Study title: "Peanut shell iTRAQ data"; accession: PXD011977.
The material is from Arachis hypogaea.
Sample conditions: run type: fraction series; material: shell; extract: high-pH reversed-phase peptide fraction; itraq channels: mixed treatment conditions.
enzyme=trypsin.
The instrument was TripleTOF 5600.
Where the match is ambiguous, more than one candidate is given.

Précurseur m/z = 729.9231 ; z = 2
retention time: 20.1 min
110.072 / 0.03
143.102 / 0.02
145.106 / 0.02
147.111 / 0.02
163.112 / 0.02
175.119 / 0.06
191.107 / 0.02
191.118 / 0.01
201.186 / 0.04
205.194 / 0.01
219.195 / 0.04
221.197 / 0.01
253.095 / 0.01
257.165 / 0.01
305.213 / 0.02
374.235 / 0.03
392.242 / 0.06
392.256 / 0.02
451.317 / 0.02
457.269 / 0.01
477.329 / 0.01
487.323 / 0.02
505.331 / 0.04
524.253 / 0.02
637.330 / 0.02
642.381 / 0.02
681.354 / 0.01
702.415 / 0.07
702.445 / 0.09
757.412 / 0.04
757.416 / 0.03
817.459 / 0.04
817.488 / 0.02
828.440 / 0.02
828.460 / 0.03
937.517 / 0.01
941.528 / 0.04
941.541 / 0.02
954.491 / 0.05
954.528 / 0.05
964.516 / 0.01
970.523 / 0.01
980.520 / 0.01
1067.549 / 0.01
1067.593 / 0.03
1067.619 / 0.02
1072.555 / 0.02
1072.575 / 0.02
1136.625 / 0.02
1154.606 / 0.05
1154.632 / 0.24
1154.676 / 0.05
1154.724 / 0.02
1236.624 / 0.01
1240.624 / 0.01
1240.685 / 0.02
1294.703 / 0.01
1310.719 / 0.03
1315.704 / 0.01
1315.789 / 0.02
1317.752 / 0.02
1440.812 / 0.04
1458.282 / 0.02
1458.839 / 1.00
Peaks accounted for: 175.12 [y1], 702.45 [y6], 817.46 [y7], 954.53 [y8], 1067.59 [y9], 392.24 [b1], 505.33 [b2], 642.38 [b3], 757.42 [b4], 828.46 [b5], 941.54 [b6], 1072.58 [b7], 257.17 [y2-NH3], 487.32 [b2-H2O], 477.33 [a2], 1458.84 [prec], 110.07 [Imm-H], 305.21 [whole tag]
Putative IDs:
1. [iTRAQ8plex]-SLHDAIMIVR (99%)
Modifications: an iTRAQ 8-plex tag on the N-terminus | Elemental formula: C57[13C]7H111N18[15N]O17S | Matched intensity: 55% | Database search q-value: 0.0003 | Neutral mass: 1457.832 Da